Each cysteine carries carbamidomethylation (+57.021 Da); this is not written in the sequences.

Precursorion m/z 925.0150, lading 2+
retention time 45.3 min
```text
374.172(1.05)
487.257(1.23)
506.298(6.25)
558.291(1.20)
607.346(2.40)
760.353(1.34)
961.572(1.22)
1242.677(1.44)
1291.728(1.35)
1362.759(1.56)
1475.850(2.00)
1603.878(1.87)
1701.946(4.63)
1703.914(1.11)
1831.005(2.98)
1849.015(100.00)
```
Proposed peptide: FPELASDKQLLTPYVK
Posterior probability: 99%
Error: +6.6 ppm
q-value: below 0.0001
Measured neutral mass: 1848.015 Da
Order taken from the database: P2-E3, S6-D7, Q9-L11, P13-K16
Labelled peaks:
374.172 → b3
487.257 → b4
506.298 → y4
558.291 → b5
607.346 → y5
760.353 → b7
961.572 → y8
1242.677 → b11
1291.728 → y11
1362.759 → y12
1475.850 → y13
1701.946 → y15
1849.015 → prec

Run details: This sample is of Chryseobacterium nematophagum origin. Sample details: material: culture supernatant (secreted proteins); genotype: wild type; time: overnight culture; extract: TCA precipitation. Peptides were generated by digestion with trypsin. Recorded on timsTOF HT.